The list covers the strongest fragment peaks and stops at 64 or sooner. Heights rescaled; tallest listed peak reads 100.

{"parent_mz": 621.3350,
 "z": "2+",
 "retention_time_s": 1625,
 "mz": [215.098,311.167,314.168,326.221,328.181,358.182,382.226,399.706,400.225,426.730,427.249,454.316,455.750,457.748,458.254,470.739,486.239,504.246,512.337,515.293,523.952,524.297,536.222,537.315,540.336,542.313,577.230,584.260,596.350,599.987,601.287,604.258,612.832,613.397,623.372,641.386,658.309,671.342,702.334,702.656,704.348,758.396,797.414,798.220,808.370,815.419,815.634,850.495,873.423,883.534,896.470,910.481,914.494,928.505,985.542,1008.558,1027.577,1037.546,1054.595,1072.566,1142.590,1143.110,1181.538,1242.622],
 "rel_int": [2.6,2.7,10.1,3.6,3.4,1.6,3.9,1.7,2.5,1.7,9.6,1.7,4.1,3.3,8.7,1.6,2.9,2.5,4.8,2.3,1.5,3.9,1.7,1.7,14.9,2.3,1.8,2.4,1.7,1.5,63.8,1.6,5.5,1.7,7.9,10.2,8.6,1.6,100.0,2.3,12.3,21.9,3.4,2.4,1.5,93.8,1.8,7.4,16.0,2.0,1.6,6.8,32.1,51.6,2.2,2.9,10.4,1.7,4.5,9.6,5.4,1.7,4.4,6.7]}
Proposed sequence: VDVLLTPEAER
Conf.: 0.99
PTMs: none | Chemical formula: C54H92N14O19 | Calculated monoisotopic mass: 1240.6663 Da | Mass error: -8.7 ppm | Intensity explained: 67% | Cleavages seen: 7 of 10 | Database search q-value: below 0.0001 | Protein match: AMP-activated protein kinase glycogen-binding domain-containing protein (PDIGIT_LOCUS15635, A0A9W4USU9) | Residues: 376-386 | Species: Periconia digitata | Neutral mass: 1240.655 Da | Residues the ladder does not order: E8-R11
Peak assignments: 702.33 = y6 | 815.42 = y7 | 601.29 = y5 | 928.51 = y8 | 540.34 = b5 | 1027.58 = y9 | 641.39 = b6 | 314.17 = b3 | 427.25 = b4 | 623.37 = b6-H2O | 910.48 = y8-H2O | 612.83 = precursor-NH3(2+) | 1142.59 = y10 | 512.34 = a5 | 455.75 = y8-H2O(2+) | 797.41 = y7-H2O | 215.10 = b2 | 504.25 = y4 | 584.26 = y5-NH3 | 399.71 = y7-NH3(2+)

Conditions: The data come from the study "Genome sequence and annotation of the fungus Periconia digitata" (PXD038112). The biological source of the sample is Periconia digitata. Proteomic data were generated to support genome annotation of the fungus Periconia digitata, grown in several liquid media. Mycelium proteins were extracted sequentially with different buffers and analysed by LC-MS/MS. The sample: strain: Y3 (CNCM I-4278); material: mycelium. Digestion: trypsin. Note that the instrument was timsTOF Pro.